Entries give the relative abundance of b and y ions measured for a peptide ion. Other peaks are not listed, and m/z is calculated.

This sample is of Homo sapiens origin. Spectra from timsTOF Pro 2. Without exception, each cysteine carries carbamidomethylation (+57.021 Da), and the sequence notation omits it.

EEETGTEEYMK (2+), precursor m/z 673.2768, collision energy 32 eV
(259.092 77) "b2"
(388.135 85) "b3"
(441.217 59) "y3"
(489.183 71) "b4"
(546.204 80) "b5"
(570.259 46) "y4"
(647.252 78) "b6"
(699.302 100) "y5"
(800.349 67) "y6"
(857.371 75) "y7"
(958.419 78) "y8"
(1087.461 17) "y9"

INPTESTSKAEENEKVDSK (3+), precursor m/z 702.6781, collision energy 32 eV
(228.134 36) "b2"
(234.145 29) "y2"
(576.335 24) "y5"
(642.309 9) "b6"
(682.339 26) "y12(2+)"
(705.378 14) "y6"
(776.378 27) "y14(2+)"
(819.421 23) "y7"
(840.900 8) "y15(2+)"
(891.424 22) "y16(2+)"
(936.945 20) "b17(2+)"
(939.950 100) "y17(2+)"
(996.971 19) "y18(2+)"
(1148.543 3) "y10"
(1276.638 4) "y11"

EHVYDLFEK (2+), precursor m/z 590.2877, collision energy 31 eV
(267.109 48) "b2"
(276.155 20) "y2"
(423.224 30) "y3"
(536.308 12) "y4"
(644.267 24) "b5"
(651.335 5) "y5"
(757.352 28) "b6"
(814.398 100) "y6"
(904.420 11) "b7"
(913.467 39) "y7"
(1033.463 12) "b8"
(1050.526 6) "y8"

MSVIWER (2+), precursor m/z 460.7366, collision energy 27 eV
(219.080 7) "b2"
(304.162 5) "y2"
(318.148 5) "b3"
(431.232 2) "b4"
(490.241 41) "y3"
(603.325 59) "y4"
(617.312 1) "b5"
(702.393 53) "y5"
(746.354 1) "b6"
(789.425 100) "y6"

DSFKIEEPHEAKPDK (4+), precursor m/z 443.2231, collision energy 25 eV
(262.140 18) "y2"
(344.187 32) "y6(2+)"
(350.135 28) "b3"
(359.193 98) "y3"
(412.717 26) "y7(2+)"
(461.243 89) "y8(2+)"
(478.230 51) "b4"
(487.287 36) "y4"
(525.764 41) "y9(2+)"
(542.259 75) "b9(2+)"
(558.325 76) "y5"
(590.286 100) "y10(2+)"
(591.314 47) "b5"
(606.780 34) "b10(2+)"
(642.299 37) "b11(2+)"
(646.828 94) "y11(2+)"
(687.367 55) "y6"
(706.346 45) "b12(2+)"
(710.875 71) "y12(2+)"
(720.356 13) "b6"
(754.873 40) "b13(2+)"
(784.409 33) "y13(2+)"
(824.426 27) "y7"
(849.399 15) "b7"
(921.479 37) "y8"
(1050.521 36) "y9"
(1179.564 29) "y10"

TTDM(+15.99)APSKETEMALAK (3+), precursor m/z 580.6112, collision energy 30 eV
(402.271 10) "y4"
(465.165 33) "b4"
(489.216 66) "b9(2+)"
(533.312 49) "y5"
(536.202 24) "b5"
(554.289 19) "y10(2+)"
(602.816 92) "y11(2+)"
(638.334 45) "y12(2+)"
(662.354 33) "y6"
(705.300 46) "b13(2+)"
(711.852 36) "y13(2+)"
(761.842 46) "b14(2+)"
(763.402 45) "y7"
(769.365 100) "y14(2+)"
(819.889 63) "y15(2+)"
(892.444 20) "y8"
(1107.571 21) "y10"
(1204.624 28) "y11"
(1207.515 29) "b11"